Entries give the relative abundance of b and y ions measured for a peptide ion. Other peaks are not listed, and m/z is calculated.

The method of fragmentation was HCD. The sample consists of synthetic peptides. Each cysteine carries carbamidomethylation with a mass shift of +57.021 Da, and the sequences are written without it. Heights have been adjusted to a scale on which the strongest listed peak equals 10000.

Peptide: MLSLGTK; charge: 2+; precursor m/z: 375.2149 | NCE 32
[
505.298: 10000 y5
305.182: 5801 y3
618.382: 5801 y6
418.266: 2400 y4
248.160: 2300 y2
147.113: 2200 y1
245.132: 1100 b2
332.164: 200 b3
]

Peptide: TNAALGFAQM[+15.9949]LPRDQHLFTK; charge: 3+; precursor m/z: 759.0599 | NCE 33
[
902.962: 10000 y15^2+
287.135: 8599 b3
216.098: 8398 b2
959.504: 4299 y16^2+
358.172: 3601 b4
395.229: 3201 y3
1030.541: 2700 y18^2+
800.917: 2100 y13^2+
995.022: 2000 y17^2+
147.113: 1801 y1
874.442: 1600 b9
508.313: 1400 y4
248.160: 1300 y2
765.398: 1200 y12^2+
773.430: 1200 y6
1141.611: 1100 y9
471.256: 500 b5
701.369: 500 y11^2+
]

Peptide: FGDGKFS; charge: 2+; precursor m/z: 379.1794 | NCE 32
[
505.241: 10000 b5
610.283: 5000 y6
438.235: 3301 y4
205.097: 2600 b2
381.213: 2100 y3
253.118: 1899 y2
106.050: 1400 y1
553.262: 1200 y5
320.124: 500 b3
652.309: 500 b6
377.146: 400 b4
]

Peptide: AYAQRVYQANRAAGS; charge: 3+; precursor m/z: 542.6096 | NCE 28
[
696.361: 10000 y13^2+
696.860: 6299 b12^2+
660.842: 1500 y12^2+
235.108: 1100 b2
646.327: 900 y7
661.342: 900 b11^2+
777.892: 900 y14^2+
596.813: 400 y11^2+
732.379: 400 b13^2+
774.385: 400 y8
575.290: 300 y6
689.373: 300 b6
760.889: 300 b14^2+
163.071: 200 y2
852.436: 200 b7
937.449: 200 y9
106.050: 100 y1
306.145: 100 b3
590.305: 100 b5
]

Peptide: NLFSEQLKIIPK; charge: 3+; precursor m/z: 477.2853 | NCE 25
[
601.861: 10000 y10^2+
528.327: 3401 y9^2+
244.166: 2100 y2
228.134: 1100 b2
658.403: 600 y11^2+
484.811: 400 y8^2+
375.203: 300 b3
357.250: 200 y3
598.429: 200 y5
711.513: 200 y6
839.571: 200 y7
147.113: 100 y1
420.289: 100 y7^2+
470.334: 100 y4
968.614: 100 y8
]

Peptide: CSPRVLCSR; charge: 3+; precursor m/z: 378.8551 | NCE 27
[
444.248: 10000 y7^2+
487.764: 3101 y8^2+
422.182: 1600 y3
175.119: 500 y1
248.070: 400 b2
262.151: 400 y2
395.721: 400 y6^2+
535.266: 400 y4
634.334: 300 y5
251.116: 100 b4^2+
501.224: 100 b4
600.292: 100 b5
]

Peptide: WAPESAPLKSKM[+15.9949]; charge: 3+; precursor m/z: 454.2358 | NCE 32
[
719.412: 10000 y6
166.053: 5566 y1
509.275: 5054 y4
360.210: 4434 y6^2+
381.180: 4434 y3
552.292: 4331 y10^2+
258.124: 4124 b2
877.481: 4021 y8
294.148: 2166 y2
622.359: 1959 y5
790.449: 1547 y7
503.766: 1443 y9^2+
1006.524: 1443 y9
395.728: 928 y7^2+
439.244: 721 y8^2+
587.810: 515 y11^2+
534.280: 309 b10^2+
255.141: 206 y4^2+
]

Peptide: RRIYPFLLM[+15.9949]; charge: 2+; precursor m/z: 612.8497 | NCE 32
[
530.327: 10000 b8^2+
473.785: 9902 b7^2+
166.053: 4700 y1
417.243: 4199 b6^2+
279.137: 3101 y2
946.562: 2100 b7
833.478: 1300 b6
589.357: 900 b4
636.343: 700 y5
1059.646: 700 b8
343.708: 500 b5^2+
313.210: 400 b2
799.406: 400 y6
392.221: 300 y3
295.182: 200 b4^2+
426.294: 200 b3
]

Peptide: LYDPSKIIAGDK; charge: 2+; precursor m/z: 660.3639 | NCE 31
[
464.777: 10000 y9^2+
928.546: 9116 y9
522.290: 5884 y10^2+
1043.573: 5000 y10
147.113: 4707 y1
392.182: 4119 b3
603.822: 2942 y11^2+
277.155: 2646 b2
390.198: 1765 y4
831.493: 1765 y8
503.282: 1471 y5
616.366: 1471 y6
319.161: 1177 y3
1206.636: 1177 y11
744.461: 883 y7
817.445: 883 b7
930.529: 883 b8
262.140: 588 y2
416.250: 294 y8^2+
]

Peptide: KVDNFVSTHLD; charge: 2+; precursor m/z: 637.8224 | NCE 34
[
384.188: 10000 y3
514.762: 6755 b9^2+
572.267: 5673 y5
891.457: 5402 b8
343.198: 4324 b3
247.129: 3513 y2
1047.474: 3513 y9
485.235: 2701 y4
228.171: 2432 b2
671.336: 2432 y6
571.304: 1621 b10^2+
703.377: 1621 b6
1028.516: 1621 b9
352.192: 1351 b6^2+
604.309: 1351 b5
818.404: 1351 y7
932.447: 1351 y8
1146.543: 1351 y10
790.409: 811 b7
134.045: 540 y1
457.241: 540 b4
]